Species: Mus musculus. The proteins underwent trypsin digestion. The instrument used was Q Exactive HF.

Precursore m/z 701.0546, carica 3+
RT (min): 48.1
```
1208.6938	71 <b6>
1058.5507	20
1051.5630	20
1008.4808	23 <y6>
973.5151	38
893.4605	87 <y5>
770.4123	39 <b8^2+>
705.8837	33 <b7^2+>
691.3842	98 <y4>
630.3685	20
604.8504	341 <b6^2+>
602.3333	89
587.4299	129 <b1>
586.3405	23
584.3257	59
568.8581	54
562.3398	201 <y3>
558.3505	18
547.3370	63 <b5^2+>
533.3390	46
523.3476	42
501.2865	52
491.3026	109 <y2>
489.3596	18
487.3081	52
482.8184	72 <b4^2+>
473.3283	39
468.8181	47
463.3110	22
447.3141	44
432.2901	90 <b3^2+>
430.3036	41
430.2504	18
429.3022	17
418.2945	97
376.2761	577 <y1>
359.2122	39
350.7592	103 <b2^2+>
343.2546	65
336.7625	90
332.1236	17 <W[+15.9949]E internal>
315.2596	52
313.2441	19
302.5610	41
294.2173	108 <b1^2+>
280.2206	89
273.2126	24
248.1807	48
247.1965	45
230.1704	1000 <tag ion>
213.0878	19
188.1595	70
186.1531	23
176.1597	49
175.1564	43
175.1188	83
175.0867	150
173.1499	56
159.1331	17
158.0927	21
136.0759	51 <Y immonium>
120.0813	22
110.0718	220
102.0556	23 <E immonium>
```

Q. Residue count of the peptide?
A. 11 amino acid residues.

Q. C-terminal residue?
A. Lysine, K.

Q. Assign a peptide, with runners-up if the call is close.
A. [+229.1629]-K[+229.1629]LYTEDW[+15.9949]EADK[+229.1629] - 90%

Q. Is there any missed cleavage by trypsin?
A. Missed cleavages: 1; C-terminal to K1.

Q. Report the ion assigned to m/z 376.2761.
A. You are looking at y1 at m/z 376.2761, which corresponds to the last residue (K), charge 1+.

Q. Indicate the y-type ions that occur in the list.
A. y1, y2, y3, y4, y5 and y6.

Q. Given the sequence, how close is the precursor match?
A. Taking 701.0522 as the calculated m/z, the error equals +3.4 ppm.